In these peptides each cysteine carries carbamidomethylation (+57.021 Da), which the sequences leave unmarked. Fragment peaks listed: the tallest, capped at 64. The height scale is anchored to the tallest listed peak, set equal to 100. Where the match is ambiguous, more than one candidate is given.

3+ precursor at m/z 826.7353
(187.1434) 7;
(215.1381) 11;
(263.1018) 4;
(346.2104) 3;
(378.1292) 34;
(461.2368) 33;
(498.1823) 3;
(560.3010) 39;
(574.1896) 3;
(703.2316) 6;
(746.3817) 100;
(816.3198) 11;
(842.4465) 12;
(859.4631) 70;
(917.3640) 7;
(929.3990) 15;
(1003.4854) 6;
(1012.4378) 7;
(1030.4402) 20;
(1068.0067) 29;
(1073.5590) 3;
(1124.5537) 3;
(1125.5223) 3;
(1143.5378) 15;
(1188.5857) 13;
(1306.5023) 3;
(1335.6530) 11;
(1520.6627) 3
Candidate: LTPSNCDELLFDDVIWVDQAK
Estimated probability: 99%
Molecular formula: C110H168N26O37S | Calculated monoisotopic mass: 2477.1784 Da | Explained intensity: 85% | Bond coverage: 12 of 20 | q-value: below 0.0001 | Protein: Arginine deiminase (arcA, Q88P52) | Protein positions: 32-52 | Organism: Pseudomonas putida | Neutral mass: 2477.184 Da
Assignments:
y3+	346.2104
y4+	461.2368
y5+	560.3010
y6+	746.3817
y7+	859.4631
y9+	1073.5590
y10+	1188.5857
y11+	1335.6530
b2+	215.1381
b8+	917.3640
b9+	1030.4402
b10+	1143.5378
b13+	1520.6627
y7-NH3+	842.4465
b9-H2O+	1012.4378
b10-H2O+	1125.5223
a2+	187.1434
int(FD)	263.1018
int(FDD)	378.1292
int(PSNCD)	574.1896
int(PSNCDE)	703.2316

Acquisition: The sample material stems from Pseudomonas putida KT2440. The sample: strain: PaW85 (KT2440 isogenic); material: whole cells; genotype: wild type; medium: M9 glucose + casamino acids; time: mid-log phase. Protease used: trypsin. Note that the instrument was LTQ Orbitrap XL.